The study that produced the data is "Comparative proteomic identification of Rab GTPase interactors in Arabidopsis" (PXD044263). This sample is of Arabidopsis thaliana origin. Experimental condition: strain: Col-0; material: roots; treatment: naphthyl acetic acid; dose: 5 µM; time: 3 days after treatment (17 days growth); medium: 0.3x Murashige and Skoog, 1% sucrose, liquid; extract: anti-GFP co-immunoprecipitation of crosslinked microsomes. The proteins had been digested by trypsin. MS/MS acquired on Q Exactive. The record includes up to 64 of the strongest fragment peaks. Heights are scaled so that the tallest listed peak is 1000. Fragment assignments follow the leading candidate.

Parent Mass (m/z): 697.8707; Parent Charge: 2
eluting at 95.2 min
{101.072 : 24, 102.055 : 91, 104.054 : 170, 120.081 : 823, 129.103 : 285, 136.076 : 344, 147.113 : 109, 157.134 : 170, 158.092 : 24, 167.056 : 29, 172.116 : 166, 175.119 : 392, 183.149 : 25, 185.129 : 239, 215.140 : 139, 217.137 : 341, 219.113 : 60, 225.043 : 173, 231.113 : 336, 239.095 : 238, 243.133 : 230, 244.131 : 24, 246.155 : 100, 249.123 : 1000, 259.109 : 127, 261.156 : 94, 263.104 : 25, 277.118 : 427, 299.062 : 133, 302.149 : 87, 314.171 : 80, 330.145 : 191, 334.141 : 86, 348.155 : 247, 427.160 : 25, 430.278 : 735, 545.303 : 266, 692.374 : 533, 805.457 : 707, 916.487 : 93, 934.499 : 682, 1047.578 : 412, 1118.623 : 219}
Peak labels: 102.055 [a1] | 120.081 [immonium F] | 157.134 [internal-AL-CO] | 158.092 [y1-NH3] | 175.119 [y1] | 185.129 [internal-AL] | 215.140 [internal-LE-CO] | 219.113 [internal-FA] | 243.133 [internal-LE] | 246.155 [y2] | 249.123 [a2] | 259.109 [b2-H2O] | 263.104 [internal-FD] | 277.118 [b2] | 314.171 [internal-ALE] | 330.145 [b3-H2O] | 334.141 [internal-FDA] | 348.155 [b3] | 430.278 [y4] | 545.303 [y5] | 692.374 [y6] | 805.457 [y7] | 916.487 [y8-H2O] | 934.499 [y8] | 1047.578 [y9] | 1118.623 [y10]
Putative peptide: EFALELFDALAR
Reliability: 99%
PTMs: none; Theoretical neutral mass: 1393.7242 Da; Precursor error: +1.9 ppm; Share of listed intensity explained: 76%; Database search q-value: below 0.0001